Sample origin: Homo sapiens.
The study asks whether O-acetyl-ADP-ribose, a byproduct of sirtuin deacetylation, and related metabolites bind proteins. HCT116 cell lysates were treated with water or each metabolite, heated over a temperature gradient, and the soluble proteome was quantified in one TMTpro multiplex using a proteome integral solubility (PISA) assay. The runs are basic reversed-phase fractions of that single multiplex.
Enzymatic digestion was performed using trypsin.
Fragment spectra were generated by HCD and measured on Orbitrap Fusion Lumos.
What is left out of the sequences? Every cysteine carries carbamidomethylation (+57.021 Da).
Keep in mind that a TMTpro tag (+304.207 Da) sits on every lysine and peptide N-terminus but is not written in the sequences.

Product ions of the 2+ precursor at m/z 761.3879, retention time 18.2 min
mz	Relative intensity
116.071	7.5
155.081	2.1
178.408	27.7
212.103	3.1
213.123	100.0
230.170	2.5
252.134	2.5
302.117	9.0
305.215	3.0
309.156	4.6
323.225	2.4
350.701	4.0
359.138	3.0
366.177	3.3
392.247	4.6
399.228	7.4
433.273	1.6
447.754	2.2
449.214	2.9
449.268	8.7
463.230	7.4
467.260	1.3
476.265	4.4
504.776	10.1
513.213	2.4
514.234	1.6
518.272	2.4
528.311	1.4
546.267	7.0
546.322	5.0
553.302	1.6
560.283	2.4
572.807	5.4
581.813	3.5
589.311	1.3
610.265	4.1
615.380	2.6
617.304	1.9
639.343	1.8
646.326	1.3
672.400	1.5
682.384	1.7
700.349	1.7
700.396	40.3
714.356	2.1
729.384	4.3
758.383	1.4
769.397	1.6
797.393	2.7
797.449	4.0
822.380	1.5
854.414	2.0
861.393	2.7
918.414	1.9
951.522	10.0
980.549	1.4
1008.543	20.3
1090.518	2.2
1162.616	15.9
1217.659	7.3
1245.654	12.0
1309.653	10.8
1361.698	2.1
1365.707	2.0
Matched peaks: y1 = 116.071, internal GP = 155.081, internal PGG = 212.103, y2 = 213.123, internal GPP = 252.134, internal PGM[Oxidation] = 302.117, tag ion = 305.215, internal GPPG = 309.156, internal GPGM[Oxidation] = 359.138, internal PGGPG = 366.177, b1 = 392.247, b2 = 449.268, internal PGPPGG = 463.230, internal PGGPGM[Oxidation] = 513.213, y5 = 514.234, b3-H2O = 528.311, b3 = 546.322, a5 = 672.400, b5-H2O = 682.384, b5 = 700.396, precursor-CH4SO++ = 729.384, y9-CH4SO = 758.383, b6 = 797.449, y9 = 822.380, b8 = 951.522, a9 = 980.549, b9 = 1008.543, b11 = 1162.616, b12-CH4SO = 1245.654, b12 = 1309.653
Proposed peptide: SGPPGPPGGPGM[Oxidation]PP (0.99)
Modifications: oxidation on M12; Elemental formula: C61[13C]7H105N15[15N]2O20S; Calculated monoisotopic mass: 1520.7618 Da; Precursor mass error: -0.4 ppm; Intensity explained: 69%; Bonds covered: 10 of 13; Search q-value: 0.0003; Source protein: Far upstream element-binding protein 2 (KHSRP, Q92945); Position in protein: 395-408; Neutral mass: 1520.761 Da; Order taken from the database: P4-G5, P7-G8, P10-G11